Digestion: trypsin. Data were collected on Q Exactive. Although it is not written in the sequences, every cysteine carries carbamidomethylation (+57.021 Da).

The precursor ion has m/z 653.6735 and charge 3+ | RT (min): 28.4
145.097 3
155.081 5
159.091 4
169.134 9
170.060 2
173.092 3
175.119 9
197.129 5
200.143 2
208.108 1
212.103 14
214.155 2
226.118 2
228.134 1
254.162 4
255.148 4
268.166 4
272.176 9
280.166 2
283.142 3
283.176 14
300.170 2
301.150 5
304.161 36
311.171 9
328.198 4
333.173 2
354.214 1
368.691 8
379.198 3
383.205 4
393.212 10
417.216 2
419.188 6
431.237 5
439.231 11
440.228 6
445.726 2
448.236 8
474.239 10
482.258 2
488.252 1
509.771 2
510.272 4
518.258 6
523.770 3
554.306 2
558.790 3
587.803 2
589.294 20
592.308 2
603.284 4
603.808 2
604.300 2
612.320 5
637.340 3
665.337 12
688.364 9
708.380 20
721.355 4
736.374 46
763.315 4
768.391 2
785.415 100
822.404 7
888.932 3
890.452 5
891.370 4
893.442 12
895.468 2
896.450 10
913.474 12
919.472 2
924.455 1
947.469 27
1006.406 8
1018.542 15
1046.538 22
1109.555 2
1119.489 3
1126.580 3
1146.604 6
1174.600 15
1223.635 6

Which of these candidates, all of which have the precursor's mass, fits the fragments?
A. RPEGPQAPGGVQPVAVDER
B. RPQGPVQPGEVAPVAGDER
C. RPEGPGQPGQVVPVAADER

Choice A (RPEGPQAPGGVQPVAVDER). Ion types: b and y; matched: 28 for A, 7 for B and 7 for C.

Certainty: very strong
Assigned peaks:
- y1, 175.119
- y2, 304.161
- y3, 419.188
- y4, 518.258
- y5, 589.294
- y6, 688.364
- y7, 785.415
- y7^2, 393.212
- y8, 913.474
- y11, 1126.580
- y12, 1223.635
- y12^2, 612.320
- b2, 254.162
- b3, 383.205
- b4, 440.228
- b6, 665.337
- b6^2, 333.173
- b7, 736.374
- b7^2, 368.691
- b8^2, 417.216
- b9, 890.452
- b9^2, 445.726
- b10, 947.469
- b10^2, 474.239
- b11, 1046.538
- b11^2, 523.770
- b12, 1174.600
- b12^2, 587.803
- y7-NH3, 768.391
- y8-H2O, 895.468
- y8-NH3, 896.450
- y8-H2O^2, 448.236
- y11-NH3, 1109.555
- y12-NH3^2, 603.808
- y18-NH3^2, 893.442
- b4-NH3^2, 212.103
- a6, 637.340
- a7, 708.380
- a10, 919.472
- a11, 1018.542
- a12, 1146.604
- int(GP), 155.081
- int(PV-CO), 169.134
- int(PV), 197.129
- int(PQ), 226.118
- int(VQ), 228.134
- int(PVA), 268.166
- int(GPQ), 283.142
- int(PGGV), 311.171
- int(PGGVQ), 439.231
- int(PVAVD), 482.258